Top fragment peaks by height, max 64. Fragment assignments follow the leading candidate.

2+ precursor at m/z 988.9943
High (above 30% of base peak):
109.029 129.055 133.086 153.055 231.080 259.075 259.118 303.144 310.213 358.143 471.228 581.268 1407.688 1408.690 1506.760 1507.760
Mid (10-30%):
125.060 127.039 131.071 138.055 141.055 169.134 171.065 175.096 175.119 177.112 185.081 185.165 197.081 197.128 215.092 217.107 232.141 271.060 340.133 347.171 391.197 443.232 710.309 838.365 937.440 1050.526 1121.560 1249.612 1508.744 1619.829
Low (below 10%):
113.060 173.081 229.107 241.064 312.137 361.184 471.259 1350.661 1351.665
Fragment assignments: nothing assigned
Ranked matches: unassigned
Observed mass: 1975.974 Da

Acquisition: Taxonomy: Rattus norvegicus. Scent marks, urine or clitoral gland extracts diluted in 25 mM ammonium bicarbonate, in-solution trypsin digestion; nanoLC C18 (50 cm) 3-40% acetonitrile gradient, Q Exactive or Q Exactive HF, DDA top-10 HCD, label-free quantification. The peptides come from proteins digested with trypsin.